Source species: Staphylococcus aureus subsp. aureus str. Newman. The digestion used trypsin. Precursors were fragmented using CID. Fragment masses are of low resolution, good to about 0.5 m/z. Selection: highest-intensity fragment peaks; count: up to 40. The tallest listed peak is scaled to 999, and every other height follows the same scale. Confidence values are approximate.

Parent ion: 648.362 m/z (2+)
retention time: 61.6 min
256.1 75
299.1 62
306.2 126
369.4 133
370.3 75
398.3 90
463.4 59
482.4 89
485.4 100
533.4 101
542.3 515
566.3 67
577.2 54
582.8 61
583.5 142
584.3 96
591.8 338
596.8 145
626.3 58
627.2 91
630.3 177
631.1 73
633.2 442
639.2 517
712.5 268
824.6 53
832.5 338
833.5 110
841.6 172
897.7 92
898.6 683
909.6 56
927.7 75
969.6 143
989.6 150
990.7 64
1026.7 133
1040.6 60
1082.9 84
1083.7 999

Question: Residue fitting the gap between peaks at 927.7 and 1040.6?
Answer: The gap amounts to 112.9; the matching residue is leucine or isoleucine (L/I) at residue mass 113.1.

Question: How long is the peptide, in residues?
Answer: 13 amino acid residues.

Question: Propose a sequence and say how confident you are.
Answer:
1. LVGGAGEETIIAR[Label:13C(6)15N(4)] (99%)

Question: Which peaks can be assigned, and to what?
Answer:
| m/z | ion |
|---|---|
| 256.1 | y2 |
| 369.4 | y3 |
| 398.3 | b5 |
| 482.4 | y4 |
| 485.4 | y9 2+ |
| 533.4 | y11-H2O 2+ |
| 542.3 | y11 2+ |
| 566.3 | b7-H2O |
| 582.8 | y12-H2O 2+ |
| 583.5 | y5 |
| 591.8 | y12 2+ |
| 639.2 | p-H2O 2+ |
| 712.5 | y6 |
| 824.6 | y7-NH3 |
| 841.6 | y7 |
| 898.6 | y8 |
| 909.6 | b10-H2O |
| 927.7 | b10 |
| 969.6 | y9 |
| 1026.7 | y10 |
| 1040.6 | b11 |
| 1083.7 | y11 |

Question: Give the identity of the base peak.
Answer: mz=1083.7; ion=y11; description=the last 11 residues (GGAGEETIIAR), charge 1+

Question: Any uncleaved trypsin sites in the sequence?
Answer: No.